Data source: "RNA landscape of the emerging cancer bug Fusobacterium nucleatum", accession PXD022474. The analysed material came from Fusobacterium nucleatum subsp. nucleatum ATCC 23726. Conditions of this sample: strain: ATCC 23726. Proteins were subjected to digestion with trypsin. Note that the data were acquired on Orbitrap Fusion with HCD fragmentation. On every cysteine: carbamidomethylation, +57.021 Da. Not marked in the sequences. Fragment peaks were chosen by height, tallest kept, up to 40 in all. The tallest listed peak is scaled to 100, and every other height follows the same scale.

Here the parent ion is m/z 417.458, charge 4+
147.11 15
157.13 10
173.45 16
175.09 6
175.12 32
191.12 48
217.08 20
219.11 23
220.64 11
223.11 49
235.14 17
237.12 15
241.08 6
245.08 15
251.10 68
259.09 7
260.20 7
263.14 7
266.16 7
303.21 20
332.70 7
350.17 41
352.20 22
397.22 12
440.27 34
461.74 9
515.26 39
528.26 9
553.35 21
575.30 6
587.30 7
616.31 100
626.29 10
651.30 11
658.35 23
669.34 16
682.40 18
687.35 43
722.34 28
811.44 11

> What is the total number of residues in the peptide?
Residues: 13.

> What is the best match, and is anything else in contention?
SYVYVDEEEIHKR 99%

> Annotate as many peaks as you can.
175.12  y1
220.64  y3²⁺
223.11  a2
251.10  b2
303.21  y2
332.70  y5-H2O²⁺
350.17  b3
397.22  y6-H2O²⁺
440.27  y3
461.74  y7-H2O²⁺
528.26  y8²⁺
553.35  y4
682.40  y5
811.44  y6

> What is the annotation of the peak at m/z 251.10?
The peak at m/z 251.10 is assigned to b2, which represents the first 2 residues (SY), charge 1+.

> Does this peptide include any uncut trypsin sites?
1; cleavage was missed after K12.